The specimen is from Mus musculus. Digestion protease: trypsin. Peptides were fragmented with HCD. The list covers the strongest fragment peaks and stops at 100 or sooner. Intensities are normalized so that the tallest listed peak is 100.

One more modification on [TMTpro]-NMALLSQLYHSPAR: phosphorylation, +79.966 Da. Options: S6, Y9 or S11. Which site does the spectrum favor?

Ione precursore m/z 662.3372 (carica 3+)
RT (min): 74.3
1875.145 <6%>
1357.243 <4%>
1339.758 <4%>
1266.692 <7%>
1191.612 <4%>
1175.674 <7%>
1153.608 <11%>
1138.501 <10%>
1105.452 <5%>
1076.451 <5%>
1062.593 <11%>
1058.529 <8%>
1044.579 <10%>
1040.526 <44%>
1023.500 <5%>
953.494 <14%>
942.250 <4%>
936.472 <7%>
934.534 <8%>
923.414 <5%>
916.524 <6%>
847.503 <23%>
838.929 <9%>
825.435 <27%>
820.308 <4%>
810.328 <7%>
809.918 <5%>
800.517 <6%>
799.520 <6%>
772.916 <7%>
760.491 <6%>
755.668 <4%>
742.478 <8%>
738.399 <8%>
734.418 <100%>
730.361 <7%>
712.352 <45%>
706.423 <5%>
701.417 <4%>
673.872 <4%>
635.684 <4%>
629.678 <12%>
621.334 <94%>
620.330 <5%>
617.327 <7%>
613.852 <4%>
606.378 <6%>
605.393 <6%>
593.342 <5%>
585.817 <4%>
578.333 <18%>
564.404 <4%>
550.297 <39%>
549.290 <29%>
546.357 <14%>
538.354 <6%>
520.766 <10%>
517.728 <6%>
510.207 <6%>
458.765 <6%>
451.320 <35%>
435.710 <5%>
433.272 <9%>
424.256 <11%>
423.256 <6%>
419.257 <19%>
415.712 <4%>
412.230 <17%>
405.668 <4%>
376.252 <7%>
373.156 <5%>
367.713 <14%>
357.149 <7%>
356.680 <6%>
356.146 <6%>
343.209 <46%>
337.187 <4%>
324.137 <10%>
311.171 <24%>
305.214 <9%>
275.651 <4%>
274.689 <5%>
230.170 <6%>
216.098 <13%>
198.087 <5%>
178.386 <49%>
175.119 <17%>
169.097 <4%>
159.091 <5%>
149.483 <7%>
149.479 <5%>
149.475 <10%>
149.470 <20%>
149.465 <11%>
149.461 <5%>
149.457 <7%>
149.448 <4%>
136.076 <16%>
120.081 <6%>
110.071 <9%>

The modification sits at S11, so the peptide is [TMTpro]-NMALLSQLYHS[Phospho]PAR. The observation of y5^2 at 324.137, y4 at 510.207 and b10^2 at 738.399 is consistent with S11 and inconsistent with Y9. S11, not S6, is consistent with y5^2 at 324.137, b10^2 at 738.399 and b7 at 1062.593.

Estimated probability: 99%
Fragment annotation: 110.071 -> Imm-H; 136.076 -> Imm-Y; 169.097 -> PA internal; 175.119 -> y1; 198.087 -> SQ-H2O internal; 216.098 -> SQ internal; 305.214 -> tag ion; 324.137 -> y5^2; 343.209 -> y3; 356.680 -> y6-H3PO4^2; 405.668 -> y6^2; 412.230 -> y4-H3PO4; 419.257 -> b1; 510.207 -> y4; 517.728 -> y8-NH3^2; 520.766 -> y9-H3PO4^2; 549.290 -> y5-H3PO4; 550.297 -> b2; 593.342 -> a3; 621.334 -> b3; 629.678 -> prec-H3PO4^3; 706.423 -> a4; 712.352 -> y6-H3PO4; 734.418 -> b4; 738.399 -> b10^2; 772.916 -> b11-H3PO4^2; 810.328 -> y6; 825.435 -> y7-H3PO4; 847.503 -> b5; 916.524 -> b6-H2O; 923.414 -> y7; 934.534 -> b6; 953.494 -> y8-H3PO4; 1040.526 -> y9-H3PO4; 1044.579 -> b7-H2O; 1062.593 -> b7; 1138.501 -> y9; 1153.608 -> y10-H3PO4; 1175.674 -> b8; 1266.692 -> y11-H3PO4